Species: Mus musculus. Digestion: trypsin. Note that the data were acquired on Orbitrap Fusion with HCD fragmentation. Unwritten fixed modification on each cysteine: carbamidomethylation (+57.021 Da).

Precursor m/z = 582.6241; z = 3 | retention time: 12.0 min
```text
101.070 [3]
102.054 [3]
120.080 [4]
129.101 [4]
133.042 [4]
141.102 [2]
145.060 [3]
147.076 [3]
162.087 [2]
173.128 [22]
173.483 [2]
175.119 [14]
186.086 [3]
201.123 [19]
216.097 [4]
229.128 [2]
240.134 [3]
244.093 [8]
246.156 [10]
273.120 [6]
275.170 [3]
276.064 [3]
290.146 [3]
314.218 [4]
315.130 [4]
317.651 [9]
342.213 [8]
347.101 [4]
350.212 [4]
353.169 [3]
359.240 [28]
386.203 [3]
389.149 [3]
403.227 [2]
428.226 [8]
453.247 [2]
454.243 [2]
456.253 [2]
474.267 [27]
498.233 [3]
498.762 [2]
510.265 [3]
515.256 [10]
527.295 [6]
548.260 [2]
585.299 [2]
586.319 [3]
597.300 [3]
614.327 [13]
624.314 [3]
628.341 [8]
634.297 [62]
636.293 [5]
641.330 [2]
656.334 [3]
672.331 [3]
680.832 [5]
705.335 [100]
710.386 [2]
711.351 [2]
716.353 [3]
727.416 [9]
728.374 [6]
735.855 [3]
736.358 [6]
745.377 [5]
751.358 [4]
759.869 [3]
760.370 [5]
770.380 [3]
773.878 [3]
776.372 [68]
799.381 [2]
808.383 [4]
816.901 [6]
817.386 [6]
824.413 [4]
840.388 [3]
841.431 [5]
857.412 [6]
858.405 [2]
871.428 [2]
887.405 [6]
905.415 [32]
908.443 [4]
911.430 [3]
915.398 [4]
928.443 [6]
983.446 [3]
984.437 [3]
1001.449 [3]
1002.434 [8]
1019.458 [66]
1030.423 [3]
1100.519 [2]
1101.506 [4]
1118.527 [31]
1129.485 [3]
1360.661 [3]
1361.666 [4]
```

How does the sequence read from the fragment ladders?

From precursor m/z 582.6241 and charge 3+, the neutral mass comes to 1744.850 Da.

y ions, from the C-terminus, starting at water plus a proton (19.018):
y1 175.119: +156.101 = R
y2 246.156: +71.037 = A
y3 359.240: +113.084 = L/I
y4 474.267: +115.027 = D
y5 634.297: +160.030 = C(+57.02)
y6 705.335: +71.038 = A
y7 776.372: +71.037 = A
y8 905.415: +129.043 = E
y9 1019.458: +114.043 = N
y10 1118.527: +99.069 = V
y(n) 1360.661: +242.134 = perhaps E + L/I, or K + N (order unknown)
From the final y ion to the full peptide (MH+): 385.20 = a gap, not read here

b ions: N-terminus first, starting mass one proton (1.007):
b2 201.123: +200.116 = perhaps L/I + S, or T + V (order unknown)
b4 386.203: +185.080 = perhaps A + N, or G + Q (order unknown)
b(n) 628.341: +242.138 = perhaps E + L/I, or K + N (order unknown)
b(n) 727.416: +99.075 = V

Sequence with mass gaps: (200.116 Da)(185.080 Da)(242.138 Da)VNEAACDLAR. Each L may be isoleucine.

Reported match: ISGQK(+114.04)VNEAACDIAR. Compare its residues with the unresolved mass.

- IS: calculated 200.116, observed 200.116
- GQ: calculated 185.080, observed 185.080
- K(+114.04): calculated 242.138, observed 242.138
Its calculated mass is 1744.853 Da, and the precursor gives 1744.850.

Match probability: 99%
What each peak is:
  101.070 imm(Q)
  102.054 imm(E)
  133.042 imm(C(cam))
  145.060 SG internal
  173.128 a2
  175.119 y1
  186.086 GQ internal
  201.123 b2
  216.097 NE-CO internal
  229.128 y2-NH3
  240.134 b3-H2O
  244.093 NE internal
  246.156 y2
  273.120 SGQ internal
  276.064 CD internal
  315.130 NEA internal
  317.651 y5²⁺
  342.213 y3-NH3
  347.101 ACD internal
  353.169 y6²⁺
  359.240 y3
  386.203 b4
  389.149 CDI internal
  428.226 GQK(+114.04) internal
  456.253 y4-H2O
  474.267 y4
  515.256 SGQK(+114.04) internal
  527.295 GQK(+114.04)V internal
  585.299 K(+114.04)VNE internal
  628.341 b5
  634.297 y5
  680.832 y11²⁺
  705.335 y6
  710.386 b6-NH3
  727.416 b6
  735.855 y12-H2O²⁺
  736.358 y12-NH3²⁺
  776.372 y7
  808.383 y14-NH3²⁺
  887.405 y8-H2O
  905.415 y8
  1001.449 y9-H2O
  1002.434 y9-NH3
  1019.458 y9
  1100.519 y10-H2O
  1101.506 y10-NH3
  1118.527 y10
  1360.661 y11
  1361.666 y11 iso1